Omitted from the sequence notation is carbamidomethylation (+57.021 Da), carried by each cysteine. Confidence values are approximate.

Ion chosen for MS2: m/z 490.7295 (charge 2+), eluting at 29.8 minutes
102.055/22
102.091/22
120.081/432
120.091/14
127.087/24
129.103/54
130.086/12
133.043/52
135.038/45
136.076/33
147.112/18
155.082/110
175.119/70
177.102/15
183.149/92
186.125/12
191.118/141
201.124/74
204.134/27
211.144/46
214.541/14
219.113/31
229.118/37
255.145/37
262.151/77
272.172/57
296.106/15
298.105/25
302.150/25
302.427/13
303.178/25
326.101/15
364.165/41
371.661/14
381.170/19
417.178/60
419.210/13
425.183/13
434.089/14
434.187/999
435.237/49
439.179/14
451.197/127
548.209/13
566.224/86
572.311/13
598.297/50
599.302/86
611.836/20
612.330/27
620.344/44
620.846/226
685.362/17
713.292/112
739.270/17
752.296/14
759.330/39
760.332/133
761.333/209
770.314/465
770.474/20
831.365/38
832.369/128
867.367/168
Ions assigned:
ion	m/z
y(8)++	434.187
y(7)+	770.314
Imm-F	120.081
y(8)+	867.367
y(4)+	451.197
y(6)+	713.292
internal PG	155.082
a(2)+	183.149
y(5)+	566.224
internal PGFD	417.178
y(1)-H2O+	129.103
Imm-C(cam)	133.043
b(2)+	211.144
y(3)+	364.165
y(2)+	204.134
internal PGF	302.150
internal PG-CO	127.087
y(1)+	147.112
y(7)-H2O+	752.296
y(5)-H2O+	548.209
y(8)-H2O++	425.183
y(2)-H2O+	186.125
y(1)-NH3+	130.086
Putative IDs: {"LPGFDSCGK": "99%"}
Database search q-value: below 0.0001
Organism: Homo sapiens
Order taken from the database: none

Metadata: Sample from Homo sapiens. The digest was prepared with trypsin. How were the spectra acquired? On Q Exactive HF-X, using HCD.